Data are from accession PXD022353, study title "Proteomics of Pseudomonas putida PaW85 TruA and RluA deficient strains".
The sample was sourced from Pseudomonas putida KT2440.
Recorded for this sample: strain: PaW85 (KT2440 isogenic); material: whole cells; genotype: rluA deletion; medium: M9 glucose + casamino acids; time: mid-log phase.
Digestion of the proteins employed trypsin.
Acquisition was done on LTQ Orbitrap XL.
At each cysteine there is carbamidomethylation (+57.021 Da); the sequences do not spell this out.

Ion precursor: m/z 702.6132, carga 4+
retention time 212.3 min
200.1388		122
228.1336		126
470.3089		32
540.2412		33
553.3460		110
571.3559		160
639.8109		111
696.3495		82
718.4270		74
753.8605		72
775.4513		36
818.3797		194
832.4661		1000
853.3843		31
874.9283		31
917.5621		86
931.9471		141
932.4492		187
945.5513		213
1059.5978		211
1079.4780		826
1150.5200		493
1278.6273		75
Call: RISITFGGINLEDIKAPECFEIER
Confidence: firm, 99%
Mods: only the fixed ones | Calculated monoisotopic mass: 2806.4324 Da | Precursor mass error: -3.1 ppm | Explained intensity: 100% | Bonds covered: 14 of 23 | Protein match: NADP-dependent malic enzyme (maeB, Q88CU5) | Order not shown by the fragments: R1-I4, P17-E18, C19-R24
Assigned peaks:
| m/z | ion |
|---|---|
| 853.3843 | y6 |
| 1079.4780 | y8 |
| 540.2412 | y8(2+) |
| 1150.5200 | y9 |
| 1278.6273 | y10 |
| 639.8109 | y10(2+) |
| 696.3495 | y11(2+) |
| 753.8605 | y12(2+) |
| 818.3797 | y13(2+) |
| 874.9283 | y14(2+) |
| 931.9471 | y15(2+) |
| 470.3089 | b4 |
| 571.3559 | b5 |
| 718.4270 | b6 |
| 775.4513 | b7 |
| 832.4661 | b8 |
| 945.5513 | b9 |
| 1059.5978 | b10 |
| 553.3460 | b5-H2O |
| 917.5621 | a9 |
| 200.1388 | internal KA |
| 228.1336 | internal IN |
| 932.4492 | y15(2+)+i |